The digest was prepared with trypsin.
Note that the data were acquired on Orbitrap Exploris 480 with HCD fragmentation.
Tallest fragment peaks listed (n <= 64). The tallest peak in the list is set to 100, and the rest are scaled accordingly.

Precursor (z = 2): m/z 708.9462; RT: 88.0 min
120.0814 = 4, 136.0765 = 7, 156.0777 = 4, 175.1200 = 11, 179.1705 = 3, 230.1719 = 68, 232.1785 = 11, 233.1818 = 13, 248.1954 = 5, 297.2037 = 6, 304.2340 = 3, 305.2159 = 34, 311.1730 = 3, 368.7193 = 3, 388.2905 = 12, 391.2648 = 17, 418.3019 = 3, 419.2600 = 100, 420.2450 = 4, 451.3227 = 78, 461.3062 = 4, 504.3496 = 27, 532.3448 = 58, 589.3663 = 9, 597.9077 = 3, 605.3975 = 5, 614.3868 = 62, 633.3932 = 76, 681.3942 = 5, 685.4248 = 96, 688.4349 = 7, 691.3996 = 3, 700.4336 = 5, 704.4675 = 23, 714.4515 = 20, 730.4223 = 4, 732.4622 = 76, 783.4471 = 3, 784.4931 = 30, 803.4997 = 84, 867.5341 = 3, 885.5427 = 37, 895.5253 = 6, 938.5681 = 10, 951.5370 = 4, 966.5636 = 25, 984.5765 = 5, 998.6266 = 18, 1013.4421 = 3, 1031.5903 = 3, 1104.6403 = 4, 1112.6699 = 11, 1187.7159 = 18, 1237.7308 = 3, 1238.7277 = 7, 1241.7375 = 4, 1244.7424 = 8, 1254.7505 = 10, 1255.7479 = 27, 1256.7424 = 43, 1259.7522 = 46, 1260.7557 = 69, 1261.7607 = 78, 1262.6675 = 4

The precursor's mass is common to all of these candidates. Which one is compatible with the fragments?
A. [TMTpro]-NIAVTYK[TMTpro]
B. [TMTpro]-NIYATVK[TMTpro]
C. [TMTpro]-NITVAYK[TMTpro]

[TMTpro]-NITVAYK[TMTpro], choice C. Per candidate, the matched b and y ions number 8 for A, 6 for B and 12 for C.

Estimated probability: 99%
Interpreted peaks: 136.0765 immonium Y, 305.2159 cleaved tag, 391.2648 a1, 419.2600 b1, 451.3227 y1, 504.3496 a2, 532.3448 b2, 605.3975 a3, 614.3868 y2, 633.3932 b3, 685.4248 y3, 700.4336 precursor-NH3^2, 704.4675 a4, 714.4515 b4-H2O, 732.4622 b4, 784.4931 y4, 803.4997 b5, 867.5341 y5-H2O, 885.5427 y5, 938.5681 a6, 966.5636 b6, 998.6266 y6